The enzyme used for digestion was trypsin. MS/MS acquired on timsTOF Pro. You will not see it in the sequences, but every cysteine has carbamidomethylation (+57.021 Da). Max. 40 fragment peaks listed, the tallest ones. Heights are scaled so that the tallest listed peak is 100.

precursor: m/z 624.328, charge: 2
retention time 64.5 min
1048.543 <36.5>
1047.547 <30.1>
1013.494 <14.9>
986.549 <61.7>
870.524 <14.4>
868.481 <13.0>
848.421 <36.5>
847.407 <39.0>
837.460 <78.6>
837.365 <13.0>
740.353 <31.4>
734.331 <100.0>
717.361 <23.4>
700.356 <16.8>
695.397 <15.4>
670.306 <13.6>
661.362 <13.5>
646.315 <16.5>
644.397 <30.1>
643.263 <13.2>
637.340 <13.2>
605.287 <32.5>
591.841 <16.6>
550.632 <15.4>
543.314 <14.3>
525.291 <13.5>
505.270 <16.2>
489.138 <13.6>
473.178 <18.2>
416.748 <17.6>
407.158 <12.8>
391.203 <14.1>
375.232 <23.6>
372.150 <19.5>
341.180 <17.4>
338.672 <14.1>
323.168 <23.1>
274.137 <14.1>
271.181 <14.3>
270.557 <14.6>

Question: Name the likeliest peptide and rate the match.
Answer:
1. SLSLIEDDTVR (confidence 0.99)

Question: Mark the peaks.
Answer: [(375.23, "y3"), (605.29, "y5"), (734.33, "y6"), (847.41, "y7"), (1047.55, "y9"), (1048.54, "y9 isotope")]

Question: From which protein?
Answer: Protein sts5 (sts5, O74454), residues 859 to 869.

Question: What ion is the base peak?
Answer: The peak at m/z 734.331 belongs to y6, i.e. the last 6 residues (EDDTVR), charge 1+.

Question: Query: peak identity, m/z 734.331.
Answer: That peak, m/z 734.331, is y6: the last 6 residues (EDDTVR), charge 1+.

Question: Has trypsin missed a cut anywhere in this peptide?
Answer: Missed cleavages: none.